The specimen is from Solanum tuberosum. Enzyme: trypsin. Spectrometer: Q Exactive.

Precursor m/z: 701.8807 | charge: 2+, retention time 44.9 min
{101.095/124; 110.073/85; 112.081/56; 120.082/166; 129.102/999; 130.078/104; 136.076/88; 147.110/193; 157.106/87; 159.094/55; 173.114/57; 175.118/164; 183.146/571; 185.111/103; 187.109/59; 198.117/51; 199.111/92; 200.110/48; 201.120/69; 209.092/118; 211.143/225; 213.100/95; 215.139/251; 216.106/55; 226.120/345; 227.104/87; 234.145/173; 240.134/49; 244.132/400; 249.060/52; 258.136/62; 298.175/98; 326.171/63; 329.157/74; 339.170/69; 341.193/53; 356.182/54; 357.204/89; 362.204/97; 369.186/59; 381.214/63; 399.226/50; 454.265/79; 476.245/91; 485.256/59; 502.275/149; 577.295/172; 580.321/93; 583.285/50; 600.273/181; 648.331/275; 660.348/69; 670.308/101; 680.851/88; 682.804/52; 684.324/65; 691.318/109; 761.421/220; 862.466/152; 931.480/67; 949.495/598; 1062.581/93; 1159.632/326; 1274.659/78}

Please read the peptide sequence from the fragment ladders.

For precursor m/z 701.8807 and charge 2+: neutral mass 1401.747 Da.

y ladder, read from the C-terminal end, beginning with water plus a proton (19.018):
y1 147.110: +128.092 = K
y2 234.145: +87.035 = S
y? 362.204: +128.059 = a gap (could be Q, or A + G, in either order)
y? 476.245: +114.041 = N
y? 577.295: +101.050 = T
y? 648.331: +71.036 = A
y? 761.421: +113.090 = L/I
y? 862.466: +101.045 = T
y? 949.495: +87.029 = S
y? 1062.581: +113.086 = L/I
y? 1159.632: +97.051 = P
y? 1274.659: +115.027 = D
From: last y ion; to: whole peptide (MH+); difference: 128.10 = K

From the N-terminus, the b series, with one proton (1.007) as its origin:
b2 244.132: +243.125 = a gap (could be D + K, or R + S, in either order)
b4 454.265: +210.133 = a gap (could be L/I + P, in either order)

What the steps support is KDPLSTLATN{128.059}SK; they leave the rest open. I and L are not distinguished.

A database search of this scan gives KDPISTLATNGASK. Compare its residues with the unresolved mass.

128.059 Da is GA, whose residues add up to 128.059.
Whole peptide: calculated 1401.746 Da, measured 1401.747.

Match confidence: 0.99
Interpreted peaks: 147.110: y1, 234.145: y2, 362.204: y4, 476.245: y5, 577.295: y6, 648.331: y7, 761.421: y8, 381.214: y8++, 862.466: y9, 949.495: y10, 1062.581: y11, 1159.632: y12, 580.321: y12++, 1274.659: y13, 244.132: b2, 454.265: b4, 129.102: y1-H2O, 931.480: y10-H2O, 226.120: b2-H2O, 227.104: b2-NH3, 298.175: internal-PIS, 326.171: internal-DPI, 399.226: internal-PIST